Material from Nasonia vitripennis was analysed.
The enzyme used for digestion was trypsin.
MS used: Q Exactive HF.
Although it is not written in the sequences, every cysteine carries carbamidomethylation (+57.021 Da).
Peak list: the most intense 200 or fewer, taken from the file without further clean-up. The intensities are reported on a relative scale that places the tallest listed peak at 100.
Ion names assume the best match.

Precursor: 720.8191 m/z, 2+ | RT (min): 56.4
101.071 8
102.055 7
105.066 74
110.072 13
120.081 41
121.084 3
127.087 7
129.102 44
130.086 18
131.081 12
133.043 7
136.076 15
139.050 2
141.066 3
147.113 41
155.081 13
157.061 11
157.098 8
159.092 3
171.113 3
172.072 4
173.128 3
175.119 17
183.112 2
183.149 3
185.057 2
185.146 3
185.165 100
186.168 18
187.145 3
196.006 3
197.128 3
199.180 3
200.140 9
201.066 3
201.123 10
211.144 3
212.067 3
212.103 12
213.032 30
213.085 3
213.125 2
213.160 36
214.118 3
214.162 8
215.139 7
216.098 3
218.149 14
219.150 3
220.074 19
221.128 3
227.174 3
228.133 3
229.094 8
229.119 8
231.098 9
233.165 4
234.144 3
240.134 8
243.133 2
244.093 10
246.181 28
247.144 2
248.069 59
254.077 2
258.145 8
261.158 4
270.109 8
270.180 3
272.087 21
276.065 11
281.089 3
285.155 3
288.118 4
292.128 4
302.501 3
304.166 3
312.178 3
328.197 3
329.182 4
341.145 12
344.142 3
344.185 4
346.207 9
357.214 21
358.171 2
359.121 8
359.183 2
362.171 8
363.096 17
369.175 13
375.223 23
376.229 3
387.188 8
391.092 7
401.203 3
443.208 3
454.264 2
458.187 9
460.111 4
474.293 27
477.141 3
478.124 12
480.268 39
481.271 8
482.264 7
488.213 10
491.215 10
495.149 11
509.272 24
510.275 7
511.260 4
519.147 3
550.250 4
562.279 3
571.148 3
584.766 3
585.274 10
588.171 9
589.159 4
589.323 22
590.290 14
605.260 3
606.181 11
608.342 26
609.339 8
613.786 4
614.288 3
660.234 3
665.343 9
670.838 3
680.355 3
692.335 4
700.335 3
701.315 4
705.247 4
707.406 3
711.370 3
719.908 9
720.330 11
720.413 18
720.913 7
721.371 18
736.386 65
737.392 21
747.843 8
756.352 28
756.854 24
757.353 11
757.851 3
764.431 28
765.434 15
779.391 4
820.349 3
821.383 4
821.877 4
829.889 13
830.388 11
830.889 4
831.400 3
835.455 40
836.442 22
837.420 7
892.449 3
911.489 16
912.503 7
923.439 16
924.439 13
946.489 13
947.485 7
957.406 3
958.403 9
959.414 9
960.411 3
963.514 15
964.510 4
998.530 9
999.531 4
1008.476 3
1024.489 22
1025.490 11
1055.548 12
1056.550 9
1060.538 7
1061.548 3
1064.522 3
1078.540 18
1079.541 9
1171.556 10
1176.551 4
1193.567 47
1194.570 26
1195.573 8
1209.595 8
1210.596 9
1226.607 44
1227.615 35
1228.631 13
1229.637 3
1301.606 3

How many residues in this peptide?
It has 12 residues.

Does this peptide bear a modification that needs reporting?
No, none.

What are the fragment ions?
{"736.386": "y6", "248.069": "b2", "1193.567": "y10", "129.102": "y1-H2O", "120.081": "imm F", "147.113": "y1", "835.455": "y7", "246.181": "y2", "474.293": "y4", "1194.570": "y10 M+1", "375.223": "y3", "589.323": "y5", "737.392": "y6 M+1", "357.214": "y3-H2O", "220.074": "a2", "1078.540": "y9", "130.086": "y1-NH3", "363.096": "b3", "963.514": "y8", "946.489": "y8-NH3", "478.124": "b4", "606.181": "b5", "491.215": "int FDVE", "458.187": "int DDQV", "1079.541": "y9 M+1", "588.171": "b5-H2O", "362.171": "int VFD", "359.121": "int DDQ", "101.071": "imm Q", "1195.573": "y10 M+2", "1060.538": "y9-H2O", "391.092": "int CDD", "482.264": "y8²⁺", "947.485": "y8-NH3 M+1", "102.055": "imm E", "133.043": "imm C(cam)", "964.510": "y8 M+1", "589.159": "b5-NH3", "1176.551": "y10-NH3", "460.111": "b4-H2O", "705.247": "b6", "519.147": "int CDDQ", "376.229": "y3 M+1", "121.084": "imm F M+1", "1061.548": "y9-H2O M+1"}

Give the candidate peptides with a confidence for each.
  SCDDQVFDVEVK: 99%
Probable co-eluting peptide: VGTEIFPNEFTSGNGQPAHR (3+), giving b2 157.098, y1 175.119, b3 258.145, y2 312.178, b4 387.188, y4 480.268, y6 665.343, y7 779.391, y9 923.439, y10 1024.489, y11 1171.556